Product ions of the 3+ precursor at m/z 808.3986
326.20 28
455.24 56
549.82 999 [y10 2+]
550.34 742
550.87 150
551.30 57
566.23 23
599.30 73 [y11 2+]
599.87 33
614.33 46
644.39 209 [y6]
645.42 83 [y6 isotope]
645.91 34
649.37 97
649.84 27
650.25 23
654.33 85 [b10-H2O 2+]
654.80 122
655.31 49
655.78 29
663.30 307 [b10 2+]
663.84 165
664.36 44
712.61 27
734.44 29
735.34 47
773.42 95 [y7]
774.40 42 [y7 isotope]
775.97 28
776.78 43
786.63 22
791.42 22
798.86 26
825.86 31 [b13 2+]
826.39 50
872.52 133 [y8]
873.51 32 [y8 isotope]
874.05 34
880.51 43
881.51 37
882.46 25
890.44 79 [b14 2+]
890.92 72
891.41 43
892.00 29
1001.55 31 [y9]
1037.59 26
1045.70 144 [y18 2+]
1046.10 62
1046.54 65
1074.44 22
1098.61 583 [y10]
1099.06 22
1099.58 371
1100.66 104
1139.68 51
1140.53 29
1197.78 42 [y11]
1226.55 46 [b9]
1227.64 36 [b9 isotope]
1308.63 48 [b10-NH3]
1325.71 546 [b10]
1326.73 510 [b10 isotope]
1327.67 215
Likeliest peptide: WFTTNYHYLVPEVEPSAEIK (good)
Modified residues: none
Elemental formula: C115H163N25O33
Precursor error: -4.3 ppm
Explained intensity: 56%
Backbone bonds with an ion: 7 of 19
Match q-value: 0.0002
Protein: 5-methyltetrahydropteroyltriglutamate--homocysteine methyltransferase (metE, B7GRV8)
Location: 118-137
Organism: Bifidobacterium longum
Neutral mass: 2422.174 Da

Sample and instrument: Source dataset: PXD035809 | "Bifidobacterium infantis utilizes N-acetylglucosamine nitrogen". The study's record names Bifidobacterium longum subsp. infantis and Bifidobacterium longum subsp. infantis ATCC 15697 = JCM 1222 = DSM 20088. The sample: strain: ATCC 15697 (UMA 272); material: cells; medium: modified MRS with L-cysteine 0.03% only; time: mid-exponential phase. Proteins were digested with trypsin. The experiment used Orbitrap Fusion as its mass spectrometer. Low-resolution MS/MS; allow 0.5 m/z on fragment masses.